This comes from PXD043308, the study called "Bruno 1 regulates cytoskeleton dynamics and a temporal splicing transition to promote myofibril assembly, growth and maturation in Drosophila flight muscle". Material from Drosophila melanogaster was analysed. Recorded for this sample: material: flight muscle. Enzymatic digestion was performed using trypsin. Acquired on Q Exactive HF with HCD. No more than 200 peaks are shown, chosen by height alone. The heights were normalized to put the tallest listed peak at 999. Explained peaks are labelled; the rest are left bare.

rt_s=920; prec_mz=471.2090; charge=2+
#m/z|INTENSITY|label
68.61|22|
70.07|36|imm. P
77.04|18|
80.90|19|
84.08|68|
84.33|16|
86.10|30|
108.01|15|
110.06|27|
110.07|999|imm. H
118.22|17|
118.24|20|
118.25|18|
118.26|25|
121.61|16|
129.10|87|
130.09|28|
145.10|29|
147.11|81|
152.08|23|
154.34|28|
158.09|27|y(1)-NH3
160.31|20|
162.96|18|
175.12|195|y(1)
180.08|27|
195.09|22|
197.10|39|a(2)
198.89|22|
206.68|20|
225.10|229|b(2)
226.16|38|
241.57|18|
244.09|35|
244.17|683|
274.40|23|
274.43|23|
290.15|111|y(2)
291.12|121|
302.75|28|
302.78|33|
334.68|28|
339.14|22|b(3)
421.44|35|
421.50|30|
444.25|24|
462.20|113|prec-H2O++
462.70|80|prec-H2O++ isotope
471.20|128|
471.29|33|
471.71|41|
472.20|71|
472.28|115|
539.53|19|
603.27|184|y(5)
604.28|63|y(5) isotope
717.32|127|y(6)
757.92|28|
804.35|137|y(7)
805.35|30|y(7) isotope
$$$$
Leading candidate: HSNPSEDR - confident, 99%
Modified residues: none | Elemental formula: C36H56N14O16 | Error: +3.8 ppm | Intensity explained: 51% | Species: Drosophila melanogaster | Observed mass: 940.403 Da | Residues the ladder does not order: P4-E6